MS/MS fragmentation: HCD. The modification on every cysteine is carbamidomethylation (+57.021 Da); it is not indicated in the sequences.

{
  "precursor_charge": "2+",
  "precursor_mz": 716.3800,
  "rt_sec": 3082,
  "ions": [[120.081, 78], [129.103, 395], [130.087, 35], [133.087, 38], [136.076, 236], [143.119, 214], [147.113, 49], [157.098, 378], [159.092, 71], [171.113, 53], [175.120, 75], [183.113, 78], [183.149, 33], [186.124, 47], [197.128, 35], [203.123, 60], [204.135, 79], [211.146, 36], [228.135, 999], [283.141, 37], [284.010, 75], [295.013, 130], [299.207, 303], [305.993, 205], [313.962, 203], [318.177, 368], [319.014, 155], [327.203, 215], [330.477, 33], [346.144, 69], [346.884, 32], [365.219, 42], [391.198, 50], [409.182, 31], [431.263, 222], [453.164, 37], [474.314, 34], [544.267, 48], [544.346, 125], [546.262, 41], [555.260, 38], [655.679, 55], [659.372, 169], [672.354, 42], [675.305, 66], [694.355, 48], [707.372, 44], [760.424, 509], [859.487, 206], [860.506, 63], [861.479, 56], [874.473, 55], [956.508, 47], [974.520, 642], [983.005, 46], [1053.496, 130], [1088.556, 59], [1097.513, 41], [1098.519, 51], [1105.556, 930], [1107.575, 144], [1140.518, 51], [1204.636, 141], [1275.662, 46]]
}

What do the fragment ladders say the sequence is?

The 2+ precursor at m/z 716.3800 corresponds to a neutral mass of 1430.745 Da.

With water plus a proton (19.018) as the starting point, the y ladder from the C-terminus reads:
y1 147.113: +128.095 = K
y2 204.135: +57.022 = G
y3 318.177: +114.042 = N
y4 431.263: +113.086 = L/I
y5 544.346: +113.083 = L/I
y6 659.372: +115.026 = D
y7 760.424: +101.052 = T
y8 859.487: +99.063 = V
y9 974.520: +115.033 = D
y10 1105.556: +131.036 = M
y11 1204.636: +99.080 = V
y12 1275.662: +71.026 = A
The gap from the last y ion to the whole peptide (MH+) is 156.09, which corresponds to maybe R, or G + V; order not shown

Start at 1.007 (a proton) and follow the b series from the N-terminus:
b 157.098: +156.091 = maybe R, or G + V; order not shown
b 228.135: +71.037 = A
b 327.203: +99.068 = V

Putting the steps together: <156.091>AVMDVTDLLNGK. This is not a full sequence. I and L are not distinguished.

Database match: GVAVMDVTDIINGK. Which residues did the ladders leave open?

156.091: GV, 156.090 by calculation
Calculated mass 1430.744 Da; observed 1430.745 Da.

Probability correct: 99%
Interpreted peaks: y1 147.11 | y2 204.14 | y3 318.18 | y4 431.26 | y5 544.35 | y6 659.37 | y7 760.42 | y8 859.49 | y9 974.52 | y10 1105.56 | y11 1204.64 | y12 1275.66 | b2 157.10 | b3 228.14 | b4 327.20 | y1-17 130.09 | y2-18 186.12 | y9-18 956.51 | b6-18 555.26 | a2 129.10 | a4 299.21 | precursor-18^2+ 707.37 | int(VA-28) 143.12 | int(VA) 171.11 | int(VMD) 346.14